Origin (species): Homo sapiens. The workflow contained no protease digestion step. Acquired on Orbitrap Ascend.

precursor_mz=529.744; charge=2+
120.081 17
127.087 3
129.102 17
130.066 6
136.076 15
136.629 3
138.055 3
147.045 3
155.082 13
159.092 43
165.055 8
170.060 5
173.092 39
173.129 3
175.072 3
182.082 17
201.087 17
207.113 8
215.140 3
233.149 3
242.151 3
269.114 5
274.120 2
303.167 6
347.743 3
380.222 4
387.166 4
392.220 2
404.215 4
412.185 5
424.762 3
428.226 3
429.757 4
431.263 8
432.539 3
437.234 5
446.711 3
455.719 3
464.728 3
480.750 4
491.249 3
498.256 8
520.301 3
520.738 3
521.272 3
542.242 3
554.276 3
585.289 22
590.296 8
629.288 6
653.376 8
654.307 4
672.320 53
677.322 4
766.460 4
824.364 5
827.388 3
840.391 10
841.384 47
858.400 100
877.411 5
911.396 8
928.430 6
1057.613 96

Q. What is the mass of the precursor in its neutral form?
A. 1057.473 Da, from (m/z − 1.00728) × 2.

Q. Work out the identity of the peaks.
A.
y1 +Y: 182.082
y2 +S: 269.114
y4 +KT: 498.256
y5 +S: 585.289
y6 +S: 672.320
y7 +W: 858.400
b2 +AE: 201.087
b3 +W: 387.166
b8: 877.411
y6-18: 654.307
y7-18: 840.391
a2: 173.092
precursor-18^2: 520.738
internal-SS: 175.072
internal-WS: 274.120
internal-SSK: 303.167
internal-SSKT: 404.215
imm. Y: 136.076
imm. W: 159.092

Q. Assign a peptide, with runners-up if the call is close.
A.
1. AEWSSKTSY [near certain, 99%]

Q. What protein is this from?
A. Trichoplein keratin filament-binding protein (TCHP, Q9BT92), residues 52 to 60.

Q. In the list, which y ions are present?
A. y1, y2, y4, y5, y6 and y7.